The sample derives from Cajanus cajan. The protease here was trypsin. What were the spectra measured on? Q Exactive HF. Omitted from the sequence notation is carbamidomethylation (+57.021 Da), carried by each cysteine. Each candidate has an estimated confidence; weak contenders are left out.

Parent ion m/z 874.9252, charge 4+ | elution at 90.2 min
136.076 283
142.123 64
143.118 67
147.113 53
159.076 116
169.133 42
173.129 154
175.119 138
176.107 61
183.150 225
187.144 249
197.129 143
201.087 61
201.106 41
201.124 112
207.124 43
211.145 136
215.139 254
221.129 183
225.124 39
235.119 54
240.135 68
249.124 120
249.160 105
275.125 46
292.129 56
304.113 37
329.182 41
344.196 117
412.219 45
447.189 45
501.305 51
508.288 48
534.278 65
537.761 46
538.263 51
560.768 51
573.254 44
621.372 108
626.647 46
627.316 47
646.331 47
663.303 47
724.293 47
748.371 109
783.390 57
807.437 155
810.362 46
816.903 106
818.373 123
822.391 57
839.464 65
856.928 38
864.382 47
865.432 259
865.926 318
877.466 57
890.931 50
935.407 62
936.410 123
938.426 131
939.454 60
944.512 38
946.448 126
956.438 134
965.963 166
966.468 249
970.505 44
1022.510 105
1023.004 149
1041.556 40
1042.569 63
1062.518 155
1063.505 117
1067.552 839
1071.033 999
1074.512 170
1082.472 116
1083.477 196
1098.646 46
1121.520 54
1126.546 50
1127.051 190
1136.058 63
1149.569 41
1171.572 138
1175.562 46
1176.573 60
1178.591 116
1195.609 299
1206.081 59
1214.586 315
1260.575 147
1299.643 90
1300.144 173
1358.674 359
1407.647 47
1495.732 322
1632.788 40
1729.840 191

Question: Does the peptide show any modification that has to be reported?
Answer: No, none.

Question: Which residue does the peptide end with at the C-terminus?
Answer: Arginine, written R.

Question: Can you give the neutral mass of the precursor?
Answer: M = (m/z − 1.00728) × 4 = 3495.672 Da.

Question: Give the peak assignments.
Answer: y1 (175.12), y4 (508.29), y5 (621.37), y7 (807.44), y8 (970.51), y9 (1067.55), y9++ (534.28), y10 (1195.61), y11 (1358.67), y12 (1495.73), y12++ (748.37), y13 (1632.79), y13++ (816.90), y14 (1729.84), y14++ (865.43), y16++ (965.96), y17++ (1022.51), y18++ (1071.03), y21++ (1214.59), y23++ (1299.64), b2 (215.14), b9 (956.44), y10-NH3 (1178.59), y18-NH3++ (1062.52), y19-H2O++ (1126.55), y21-NH3++ (1206.08), b2-H2O (197.13), b3-H2O (344.20), b7-H2O (810.36), b9-H2O (938.43), a2 (187.14), int SA (159.08), int IS-CO (173.13), int PI-CO (183.15), int AE (201.09), int IS (201.12), int PH-CO (207.12), int PI (211.15), int TF-CO (221.13), int PH (235.12), int TF (249.12), int HH (275.13), int YQ (292.13), int TSD (304.11), int AGIS (329.18), int PISN (412.22), int PYGE (447.19), int PISNPH (646.33), int PHHYQ (663.30), imm Y (136.08), y14++ M+1 (865.93), y16++ M+1 (966.47), y17++ M+1 (1023.00), y23++ M+1 (1300.14)

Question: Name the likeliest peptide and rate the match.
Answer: LTFTSDYAGISAEPISNPHHYQPYGEIFSVR
P(correct): 0.99
Runners-up: -